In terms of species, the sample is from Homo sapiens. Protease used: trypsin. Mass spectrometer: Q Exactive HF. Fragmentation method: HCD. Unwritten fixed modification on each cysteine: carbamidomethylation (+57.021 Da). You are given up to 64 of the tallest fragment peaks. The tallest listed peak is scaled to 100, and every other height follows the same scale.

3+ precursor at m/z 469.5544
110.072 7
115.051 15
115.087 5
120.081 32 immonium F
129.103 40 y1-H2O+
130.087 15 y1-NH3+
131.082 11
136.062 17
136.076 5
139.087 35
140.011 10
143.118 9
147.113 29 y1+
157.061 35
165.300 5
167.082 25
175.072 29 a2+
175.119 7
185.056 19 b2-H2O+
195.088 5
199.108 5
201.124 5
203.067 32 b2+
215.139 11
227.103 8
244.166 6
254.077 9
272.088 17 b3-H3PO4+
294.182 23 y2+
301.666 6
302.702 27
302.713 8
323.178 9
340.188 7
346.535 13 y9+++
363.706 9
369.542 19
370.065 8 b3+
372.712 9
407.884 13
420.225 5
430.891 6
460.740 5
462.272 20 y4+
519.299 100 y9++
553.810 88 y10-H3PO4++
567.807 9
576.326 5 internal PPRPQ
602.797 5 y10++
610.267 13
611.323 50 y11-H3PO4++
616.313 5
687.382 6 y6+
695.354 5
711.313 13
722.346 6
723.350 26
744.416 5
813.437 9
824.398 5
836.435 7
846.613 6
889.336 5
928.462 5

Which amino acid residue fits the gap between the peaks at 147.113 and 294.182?
Observed difference: 147.069. Matching residue: phenylalanine (F). Residue mass: 147.068.

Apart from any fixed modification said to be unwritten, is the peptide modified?
Yes. Present: phosphorylation on S3.

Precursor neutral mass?
With 1.00728 as the proton mass, (m/z − 1.00728) × 3 = 1405.641 Da.

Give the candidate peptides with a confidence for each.
1. SDS(ph)PPRPQPAFK, probability 0.99